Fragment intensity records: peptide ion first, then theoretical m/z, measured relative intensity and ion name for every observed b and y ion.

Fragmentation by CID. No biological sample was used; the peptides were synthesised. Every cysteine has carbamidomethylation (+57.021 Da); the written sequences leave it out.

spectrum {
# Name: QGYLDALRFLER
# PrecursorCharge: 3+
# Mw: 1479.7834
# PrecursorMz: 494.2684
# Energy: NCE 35
"mz","rel_int (%)","annotation"
"152.5844","1","y2^2+"
"175.1190","12","y1"
"186.0873","1","b2"
"209.1264","1","y3^2+"
"304.1616","24","y2"
"349.1506","3","b3"
"360.7112","16","y5^2+"
"452.7718","2","y7^2+"
"459.2456","1","b8^2+"
"462.2347","2","b4"
"532.7798","1","b9^2+"
"564.3140","23","y4"
"566.8273","51","y9^2+"
"577.2617","4","b5"
"589.3218","1","b10^2+"
"648.2988","100","b6"
"648.3589","100","y10^2+"
"653.8431","9","b11^2+"
"676.8697","18","y11^2+"
"720.4152","1","y5"
"761.3828","1","b7"
"833.4992","1","y6"
"904.5363","1","y7"
"917.4839","1","b8"
"1019.5632","1","y8"
"1177.6365","1","b10"
"1306.6790","1","b11"
}

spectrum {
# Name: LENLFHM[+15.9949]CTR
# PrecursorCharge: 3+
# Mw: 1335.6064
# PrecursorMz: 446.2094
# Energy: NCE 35
"mz","rel_int (%)","annotation"
"175.1190","1","y1"
"243.1339","20","b2"
"276.1666","1","y2"
"292.1200","1","y4^2+"
"357.1768","4","b3"
"360.6494","4","y5^2+"
"377.6978","1","b6^2+"
"434.1837","16","y6^2+"
"451.2155","1","b7^2+"
"470.2609","1","b4"
"490.7257","7","y7^2+"
"531.2308","1","b8^2+"
"547.7471","100","y8^2+"
"583.2327","4","y4"
"612.2684","47","y9^2+"
"617.3293","8","b5"
"720.2916","1","y5"
"754.3882","1","b6"
"867.3600","1","y6"
"901.4236","1","b7"
"980.4441","1","y7"
}

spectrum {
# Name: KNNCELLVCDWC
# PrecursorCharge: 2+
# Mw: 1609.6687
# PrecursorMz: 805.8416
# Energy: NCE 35
"mz","rel_int (%)","annotation"
"243.1452","1","b2"
"357.1881","1","b3"
"365.1278","10","y2"
"380.1763","1","b6^2+"
"480.1548","6","y3"
"486.2526","2","b8^2+"
"517.2188","2","b4"
"566.2679","1","b9^2+"
"623.7814","3","b10^2+"
"640.1854","67","y4"
"646.2614","7","b5"
"716.8210","26","b11^2+"
"739.2538","34","y5"
"759.3454","21","b6"
"852.3379","19","y6"
"872.4294","42","b7"
"965.4219","7","y7"
"971.4979","100","b8"
"1094.4645","2","y8"
"1131.5286","15","b9"
"1246.5554","11","b10"
"1254.4952","1","y9"
"1368.5381","1","y10"
"1432.6348","13","b11"
"1482.5811","1","y11"
}